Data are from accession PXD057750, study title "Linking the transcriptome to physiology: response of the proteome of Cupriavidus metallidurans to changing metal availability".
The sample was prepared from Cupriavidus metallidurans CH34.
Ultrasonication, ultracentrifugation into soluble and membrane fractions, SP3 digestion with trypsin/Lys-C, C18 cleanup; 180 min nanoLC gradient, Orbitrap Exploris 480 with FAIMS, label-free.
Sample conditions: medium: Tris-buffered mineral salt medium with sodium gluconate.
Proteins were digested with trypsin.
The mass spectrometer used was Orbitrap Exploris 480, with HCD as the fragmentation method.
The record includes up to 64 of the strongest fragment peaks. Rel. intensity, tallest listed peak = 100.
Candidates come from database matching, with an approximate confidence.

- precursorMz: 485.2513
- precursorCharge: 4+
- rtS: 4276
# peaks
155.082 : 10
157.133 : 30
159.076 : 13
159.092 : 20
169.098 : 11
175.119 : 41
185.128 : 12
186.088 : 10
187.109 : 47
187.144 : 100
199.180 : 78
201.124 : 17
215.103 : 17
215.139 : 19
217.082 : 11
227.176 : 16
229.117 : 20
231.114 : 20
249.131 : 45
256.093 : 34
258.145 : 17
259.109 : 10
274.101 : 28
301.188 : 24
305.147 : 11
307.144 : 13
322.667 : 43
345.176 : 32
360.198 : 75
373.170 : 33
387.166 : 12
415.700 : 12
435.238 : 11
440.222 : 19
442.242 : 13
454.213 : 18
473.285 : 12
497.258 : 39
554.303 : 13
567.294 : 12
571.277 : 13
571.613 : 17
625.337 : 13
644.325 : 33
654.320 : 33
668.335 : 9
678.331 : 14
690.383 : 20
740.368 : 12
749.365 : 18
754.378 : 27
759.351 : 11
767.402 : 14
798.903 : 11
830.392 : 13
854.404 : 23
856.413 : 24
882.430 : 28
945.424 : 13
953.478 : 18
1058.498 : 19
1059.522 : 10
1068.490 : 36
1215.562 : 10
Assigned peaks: 175.119 [y1 +R], 360.198 [y3 +GQ], 497.258 [y4 +H], 249.131 [y4^2], 644.325 [y5 +F], 322.667 [y5^2], 759.351 [y6 +D], 830.392 [y7 +A], 415.700 [y7^2], 945.424 [y8 +D], 1058.498 [y9 +L], 749.365 [y13^2], 798.903 [y14^2 +V], 856.413 [y15^2 +D], 571.277 [y15^3], 227.176 [b2 +II], 882.430 [b16^2], 740.368 [y13-H2O^2], 199.180 [a2], 440.222 [internal-ARPN[Deamidated]], 442.242 [internal-DVAR], 571.613 [y15^3 iso1]
Top hit: IIDVARPN[Deamidated]LDADFHGQR (very likely)
PTMs: deamidation on N8
Chemical formula: C84H132N26O27
Monoisotopic mass: 1936.9755 Da
Bond coverage: 11 of 16
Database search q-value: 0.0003
Source protein: Phosphoribosylformylglycinamidine cyclo-ligase (purM, Q1LJ92)
Precursor neutral mass: 1936.976 Da
Order not fixed by the main ion series: A5-N8, G15-Q16